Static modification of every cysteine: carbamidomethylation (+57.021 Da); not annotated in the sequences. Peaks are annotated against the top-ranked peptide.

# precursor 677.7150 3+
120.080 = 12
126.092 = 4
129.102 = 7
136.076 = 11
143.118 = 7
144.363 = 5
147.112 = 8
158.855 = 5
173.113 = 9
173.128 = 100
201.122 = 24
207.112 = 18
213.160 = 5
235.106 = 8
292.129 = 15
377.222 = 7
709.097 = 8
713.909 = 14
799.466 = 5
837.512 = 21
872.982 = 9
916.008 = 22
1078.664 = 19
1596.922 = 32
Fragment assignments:
147.11,y1
837.51,y7
1078.66,y9
713.91,y12 2+
1596.92,y14
916.01,y16 2+
201.12,b2
129.10,y1-H2O
173.13,a2
207.11,int(SF-CO)
213.16,int(LV)
235.11,int(SF)
292.13,int(YQ)
120.08,imm. F
136.08,imm. Y
Top hit: SISFGLGYQIQHLVELVK (prob. 0.90)
Modified residues: none; Chemical formula: C95H151N23O26; Monoisotopic mass: 2030.1201 Da; Matched intensity: 84%; Backbone bonds with an ion: 6 of 17; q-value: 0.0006; Measured neutral mass: 2030.123 Da; Order not fixed by the main ion series: S1-I2, S3-F4, G5-L6, G7-Q9, I10-Q11, H12-V17

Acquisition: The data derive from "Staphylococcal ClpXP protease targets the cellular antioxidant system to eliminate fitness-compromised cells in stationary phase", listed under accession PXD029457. Sample origin: Staphylococcus aureus. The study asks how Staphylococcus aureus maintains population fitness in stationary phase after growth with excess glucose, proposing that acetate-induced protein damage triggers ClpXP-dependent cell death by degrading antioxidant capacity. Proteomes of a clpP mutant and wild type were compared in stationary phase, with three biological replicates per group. Digestion protease: trypsin. The instrument was Orbitrap Fusion Lumos.